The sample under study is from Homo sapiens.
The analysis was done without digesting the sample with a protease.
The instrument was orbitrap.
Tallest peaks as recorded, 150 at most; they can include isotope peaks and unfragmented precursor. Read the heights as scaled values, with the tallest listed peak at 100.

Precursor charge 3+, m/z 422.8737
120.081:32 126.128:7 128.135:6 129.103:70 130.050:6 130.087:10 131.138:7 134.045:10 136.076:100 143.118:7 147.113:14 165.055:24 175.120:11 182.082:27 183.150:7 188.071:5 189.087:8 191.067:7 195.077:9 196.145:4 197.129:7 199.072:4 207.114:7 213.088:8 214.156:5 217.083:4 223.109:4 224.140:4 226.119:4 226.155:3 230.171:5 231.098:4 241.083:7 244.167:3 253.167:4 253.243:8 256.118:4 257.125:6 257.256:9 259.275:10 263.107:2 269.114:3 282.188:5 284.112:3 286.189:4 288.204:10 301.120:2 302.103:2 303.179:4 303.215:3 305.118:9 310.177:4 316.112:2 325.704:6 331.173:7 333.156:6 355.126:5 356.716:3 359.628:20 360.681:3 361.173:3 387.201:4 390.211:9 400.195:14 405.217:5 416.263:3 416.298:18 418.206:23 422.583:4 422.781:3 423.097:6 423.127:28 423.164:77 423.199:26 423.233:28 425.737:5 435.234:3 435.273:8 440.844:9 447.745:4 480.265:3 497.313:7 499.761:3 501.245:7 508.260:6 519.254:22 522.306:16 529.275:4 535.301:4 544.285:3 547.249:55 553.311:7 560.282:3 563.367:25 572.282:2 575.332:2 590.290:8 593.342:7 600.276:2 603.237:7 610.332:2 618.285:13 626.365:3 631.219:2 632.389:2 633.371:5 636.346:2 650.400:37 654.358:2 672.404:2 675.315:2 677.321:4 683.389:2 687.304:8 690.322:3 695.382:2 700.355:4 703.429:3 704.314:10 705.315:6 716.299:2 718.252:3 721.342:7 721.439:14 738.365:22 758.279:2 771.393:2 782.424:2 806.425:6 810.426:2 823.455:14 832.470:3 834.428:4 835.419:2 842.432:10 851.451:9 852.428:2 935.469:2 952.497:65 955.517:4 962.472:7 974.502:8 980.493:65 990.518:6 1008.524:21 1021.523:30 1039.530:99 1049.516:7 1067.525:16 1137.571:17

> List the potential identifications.
1. EENARRLESY - high

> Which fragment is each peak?
136.08,Y immonium
182.08,y1
231.10,a2
241.08,b2-H2O
269.11,y2
355.13,b3-H2O
435.23,b7 2+
447.75,y7 2+
499.76,b8 2+
560.28,y9-H2O 2+
572.28,a5
600.28,b5
738.37,b6-H2O
806.43,y6-NH3
851.45,b7-H2O
980.49,b8-H2O
990.52,y8-H2O
1008.52,y8
1067.53,b9-H2O
1137.57,y9

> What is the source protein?
Phospholipid-transporting ATPase VD (ATP10D, Q9P241), residues 463 to 472.

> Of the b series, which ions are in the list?
b5, b7 and b8.

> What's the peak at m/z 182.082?
m/z 182.082 is due to y1, that is, the last residue (Y), charge 1+.